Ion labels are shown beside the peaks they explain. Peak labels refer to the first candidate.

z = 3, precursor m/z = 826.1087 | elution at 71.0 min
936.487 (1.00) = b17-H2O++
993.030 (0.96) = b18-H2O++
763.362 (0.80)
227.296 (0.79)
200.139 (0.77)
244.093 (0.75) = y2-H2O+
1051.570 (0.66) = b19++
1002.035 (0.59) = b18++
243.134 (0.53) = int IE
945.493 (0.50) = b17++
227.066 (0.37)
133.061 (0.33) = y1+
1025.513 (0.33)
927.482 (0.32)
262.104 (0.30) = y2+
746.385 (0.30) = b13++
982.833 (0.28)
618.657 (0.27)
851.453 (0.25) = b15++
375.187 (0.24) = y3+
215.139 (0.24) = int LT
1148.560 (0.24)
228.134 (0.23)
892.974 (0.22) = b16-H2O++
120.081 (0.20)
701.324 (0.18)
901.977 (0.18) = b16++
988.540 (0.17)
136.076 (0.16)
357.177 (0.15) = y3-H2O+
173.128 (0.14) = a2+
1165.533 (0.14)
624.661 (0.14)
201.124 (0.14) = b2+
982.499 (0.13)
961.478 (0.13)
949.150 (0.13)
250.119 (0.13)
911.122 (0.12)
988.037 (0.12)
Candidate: SILQM(ox)SLDHHIVTPLTSLVIEN, 0.80 or SILQMSLDHH(ox)IVTPLTSLVIEN, 0.05 or another sequence or form, 0.15
Positional isomers that this scan does not fully resolve.
Organism: Homo sapiens; Measured neutral mass: 2475.304 Da

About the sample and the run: This sample is of Homo sapiens origin. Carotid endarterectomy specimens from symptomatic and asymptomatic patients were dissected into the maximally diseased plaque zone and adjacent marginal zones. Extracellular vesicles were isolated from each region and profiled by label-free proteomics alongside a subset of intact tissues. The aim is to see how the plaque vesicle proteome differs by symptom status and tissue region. The digesting enzyme was trypsin. Instrument and fragmentation method: Orbitrap Exploris 480, HCD.